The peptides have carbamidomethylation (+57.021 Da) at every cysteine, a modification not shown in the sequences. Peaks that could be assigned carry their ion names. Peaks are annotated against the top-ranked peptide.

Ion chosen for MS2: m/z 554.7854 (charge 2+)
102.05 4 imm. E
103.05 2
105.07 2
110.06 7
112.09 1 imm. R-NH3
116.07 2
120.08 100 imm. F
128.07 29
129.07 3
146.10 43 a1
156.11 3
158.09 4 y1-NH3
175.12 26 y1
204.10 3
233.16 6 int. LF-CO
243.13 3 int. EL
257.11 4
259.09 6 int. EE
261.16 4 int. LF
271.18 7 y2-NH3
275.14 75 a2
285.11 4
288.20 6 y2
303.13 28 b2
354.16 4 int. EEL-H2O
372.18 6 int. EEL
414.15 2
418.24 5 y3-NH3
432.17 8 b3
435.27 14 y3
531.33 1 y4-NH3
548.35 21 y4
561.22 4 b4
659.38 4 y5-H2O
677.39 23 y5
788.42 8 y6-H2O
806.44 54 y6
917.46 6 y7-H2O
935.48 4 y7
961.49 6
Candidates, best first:
  (+26.02)-FEEELFLR 90%
PTMs: an acetaldehyde adduct on the N-terminus; Monoisotopic mass: 1107.5601 Da; Mass error: -3.4 ppm; Bond coverage: 7 of 7; Residues the ladder does not order: none

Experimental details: Peptides were generated by digestion with trypsin. Run on Q Exactive, fragmented with HCD.